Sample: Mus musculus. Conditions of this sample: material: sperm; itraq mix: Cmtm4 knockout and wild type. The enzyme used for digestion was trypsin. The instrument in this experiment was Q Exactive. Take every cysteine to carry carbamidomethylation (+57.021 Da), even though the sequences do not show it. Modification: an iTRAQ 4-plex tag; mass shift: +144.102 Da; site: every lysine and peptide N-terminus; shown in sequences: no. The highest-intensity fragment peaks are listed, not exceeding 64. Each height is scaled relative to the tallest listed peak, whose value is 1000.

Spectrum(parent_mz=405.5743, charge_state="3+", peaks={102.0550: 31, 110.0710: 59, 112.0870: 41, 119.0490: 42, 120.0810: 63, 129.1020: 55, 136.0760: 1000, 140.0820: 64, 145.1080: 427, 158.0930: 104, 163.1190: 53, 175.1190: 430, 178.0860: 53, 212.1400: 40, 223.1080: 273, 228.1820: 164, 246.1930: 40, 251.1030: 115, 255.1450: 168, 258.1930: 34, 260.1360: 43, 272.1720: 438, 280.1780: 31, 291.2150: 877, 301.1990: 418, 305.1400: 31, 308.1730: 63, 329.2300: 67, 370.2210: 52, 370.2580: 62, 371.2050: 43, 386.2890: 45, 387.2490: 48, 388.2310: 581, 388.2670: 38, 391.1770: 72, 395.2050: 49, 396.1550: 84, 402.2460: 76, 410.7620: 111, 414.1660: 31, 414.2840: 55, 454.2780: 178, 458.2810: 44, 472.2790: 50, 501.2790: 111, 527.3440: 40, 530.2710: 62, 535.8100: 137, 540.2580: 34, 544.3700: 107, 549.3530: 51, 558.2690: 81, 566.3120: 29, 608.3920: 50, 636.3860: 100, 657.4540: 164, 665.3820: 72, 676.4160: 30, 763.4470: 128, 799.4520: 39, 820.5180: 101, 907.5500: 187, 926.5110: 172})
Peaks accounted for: y1 +R 175.1190; y2 +P 272.1720; y3 +K 544.3700; y4 +L 657.4540; y4²⁺ 329.2300; y5 +Y 820.5180; y5²⁺ 410.7620; y6 +S 907.5500; y6²⁺ 454.2780; b1 +Y 308.1730; b2 +S 395.2050; b3 +Y 558.2690; b5²⁺ +LK 472.2790; y1-NH3 158.0930; y2-NH3 255.1450; y3-NH3 527.3440; y5-NH3²⁺ 402.2460; b3-H2O 540.2580; a1 280.1780; a3 530.2710; int. SY-CO 223.1080; int. SY 251.1030; int. KP 370.2580; int. LK 386.2890; int. YLK 549.3530; int. SYLK 636.3860; imm R-NH3 112.0870; imm Y 136.0760; intact tag 145.1080
Peptide call: YSYLKPR (prob. 0.99)
Formula: C52[13C]6H91N13[15N]2O13; Monoisotopic mass: 1213.7063 Da; Explained intensity: 55%; Bond coverage: 6 of 6; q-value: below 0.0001; Source protein: ATP synthase F(0) complex subunit e, mitochondrial (Atp5me, Q06185); Position in protein: 30-36; Stretches of unproven order: none